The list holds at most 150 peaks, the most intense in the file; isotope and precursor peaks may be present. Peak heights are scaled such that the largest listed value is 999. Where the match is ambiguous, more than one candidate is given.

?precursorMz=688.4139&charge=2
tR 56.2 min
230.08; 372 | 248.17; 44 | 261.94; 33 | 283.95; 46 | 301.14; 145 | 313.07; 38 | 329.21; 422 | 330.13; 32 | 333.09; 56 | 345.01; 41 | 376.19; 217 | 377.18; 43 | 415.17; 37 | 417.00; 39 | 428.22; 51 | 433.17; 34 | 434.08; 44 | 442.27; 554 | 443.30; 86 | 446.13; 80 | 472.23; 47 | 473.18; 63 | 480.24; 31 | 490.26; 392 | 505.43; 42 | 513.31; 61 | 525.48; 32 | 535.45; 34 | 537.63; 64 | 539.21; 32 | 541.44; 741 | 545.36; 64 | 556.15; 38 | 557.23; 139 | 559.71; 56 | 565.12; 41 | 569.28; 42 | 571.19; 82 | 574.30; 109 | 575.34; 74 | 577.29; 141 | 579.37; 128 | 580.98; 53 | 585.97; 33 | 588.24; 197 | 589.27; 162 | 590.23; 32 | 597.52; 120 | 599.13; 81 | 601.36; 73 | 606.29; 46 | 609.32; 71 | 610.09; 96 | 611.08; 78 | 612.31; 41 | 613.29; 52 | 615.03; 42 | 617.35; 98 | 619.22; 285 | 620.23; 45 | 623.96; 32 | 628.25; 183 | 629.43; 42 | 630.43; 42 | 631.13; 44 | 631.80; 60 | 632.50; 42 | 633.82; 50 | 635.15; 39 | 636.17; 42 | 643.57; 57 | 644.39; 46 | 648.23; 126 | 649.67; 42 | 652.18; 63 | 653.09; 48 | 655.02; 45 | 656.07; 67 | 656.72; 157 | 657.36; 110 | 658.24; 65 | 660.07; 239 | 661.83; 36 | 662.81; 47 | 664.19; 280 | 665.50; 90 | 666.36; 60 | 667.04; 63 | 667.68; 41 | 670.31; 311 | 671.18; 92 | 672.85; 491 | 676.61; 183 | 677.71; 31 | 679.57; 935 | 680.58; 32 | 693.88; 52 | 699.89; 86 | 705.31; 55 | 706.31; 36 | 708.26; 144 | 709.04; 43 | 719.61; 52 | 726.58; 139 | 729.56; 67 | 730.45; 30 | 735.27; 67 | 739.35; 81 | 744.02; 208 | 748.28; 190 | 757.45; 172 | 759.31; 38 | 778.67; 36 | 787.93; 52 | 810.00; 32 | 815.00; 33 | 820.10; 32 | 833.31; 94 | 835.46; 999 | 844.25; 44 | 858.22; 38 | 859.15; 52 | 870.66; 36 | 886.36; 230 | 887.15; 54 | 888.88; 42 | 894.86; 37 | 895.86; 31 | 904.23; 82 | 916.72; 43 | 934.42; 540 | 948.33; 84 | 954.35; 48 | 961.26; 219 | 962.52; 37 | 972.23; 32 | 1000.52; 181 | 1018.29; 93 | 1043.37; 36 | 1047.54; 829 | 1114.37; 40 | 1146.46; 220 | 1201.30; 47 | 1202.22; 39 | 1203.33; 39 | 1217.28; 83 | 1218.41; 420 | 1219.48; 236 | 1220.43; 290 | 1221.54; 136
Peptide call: (tmt)-VLDISENK(tmt), 99%
Chemical formula: C55[13C]8H108N12[15N]2O19 | Mass error: +0.6 ppm | Share of listed intensity explained: 33% | Cleavages seen: 7 of 7 | Taxon: Mus musculus | Precursor neutral mass: 1374.813 Da | Order taken from the database: none
Fragment assignments:
679.57	precursor-H2O++
1047.54	y7
442.27	b2
934.42	y6
329.21	b1
490.26	y2
670.31	b4
619.22	y3
886.36	b6
376.19	y1
1000.52	b7
757.45	b5
301.14	a1
557.23	b3
671.18	b4 isotope
443.30	b2 isotope
739.35	b5-H2O
473.18	y2-NH3
472.23	y2-H2O
620.23	y3 isotope
377.18	y1 isotope
539.21	b3-H2O

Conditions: Sample origin: Mus musculus. Jejunal tissue lysed by bead-beating, trypsin digested, TMT 6-plex labelled, C18 nanoLC 120 min gradient, Orbitrap Fusion Lumos with MS2 and MS3 (SPS) acquisition. Recorded for this sample: material: jejunal tissue. Proteolysis was carried out with trypsin. Which instrument and fragmentation? Orbitrap Fusion Lumos and CID. Fragment masses are of low resolution, good to about 0.5 m/z.